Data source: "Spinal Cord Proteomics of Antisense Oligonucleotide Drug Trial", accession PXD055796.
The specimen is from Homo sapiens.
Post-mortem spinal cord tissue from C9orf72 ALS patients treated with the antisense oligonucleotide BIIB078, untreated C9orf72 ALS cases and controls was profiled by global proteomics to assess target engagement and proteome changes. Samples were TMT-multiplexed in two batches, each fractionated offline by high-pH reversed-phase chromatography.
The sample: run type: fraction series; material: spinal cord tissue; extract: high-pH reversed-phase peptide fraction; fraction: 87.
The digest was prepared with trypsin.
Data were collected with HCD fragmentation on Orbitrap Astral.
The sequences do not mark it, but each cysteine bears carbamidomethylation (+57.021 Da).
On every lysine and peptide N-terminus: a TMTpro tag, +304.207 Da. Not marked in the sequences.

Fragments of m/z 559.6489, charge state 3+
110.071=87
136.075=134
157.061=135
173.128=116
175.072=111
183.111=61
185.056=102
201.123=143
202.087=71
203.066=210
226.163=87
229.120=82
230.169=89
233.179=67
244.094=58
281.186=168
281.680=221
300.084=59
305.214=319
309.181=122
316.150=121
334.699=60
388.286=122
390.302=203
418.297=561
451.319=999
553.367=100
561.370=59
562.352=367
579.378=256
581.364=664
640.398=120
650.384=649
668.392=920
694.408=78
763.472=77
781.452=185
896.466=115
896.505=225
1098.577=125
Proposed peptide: LYSLDSDQK 99%
Mods: only the fixed ones
Elemental formula: C62[13C]14H123N13[15N]4O24
Precursor mass error: -1.7 ppm
Bonds covered: 8 of 8
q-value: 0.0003
Protein's organism: Homo sapiens
Residues whose order the peaks leave open: none
Interpreted peaks:
110.071=87 (?)
136.075=134 (immonium Y)
157.061=135 (?)
173.128=116 (int. SL-CO)
175.072=111 (int. DS-CO)
183.111=61 (int. SL-H2O)
185.056=102 (int. DS-H2O)
201.123=143 (int. SL)
202.087=71 (?)
203.066=210 (int. DS)
226.163=87 (y1++)
229.120=82 (int. LD)
230.169=89 (?)
233.179=67 (?)
244.094=58 (int. DQ)
281.186=168 (?)
281.680=221 (y2-NH3++)
300.084=59 (?)
305.214=319 (intact tag)
309.181=122 (?)
316.150=121 (int. SLD)
334.699=60 (?)
388.286=122 (?)
390.302=203 (a1+)
418.297=561 (b1+)
451.319=999 (y1+)
553.367=100 (a2+)
561.370=59 (y2-H2O+)
562.352=367 (y2-NH3+)
579.378=256 (y2+)
581.364=664 (b2+)
640.398=120 (a3+)
650.384=649 (b3-H2O+)
668.392=920 (b3+)
694.408=78 (y3+)
763.472=77 (b4-H2O+)
781.452=185 (y4+)
896.466=115 (y5+)
896.505=225 (b5+)
1098.577=125 (b7+)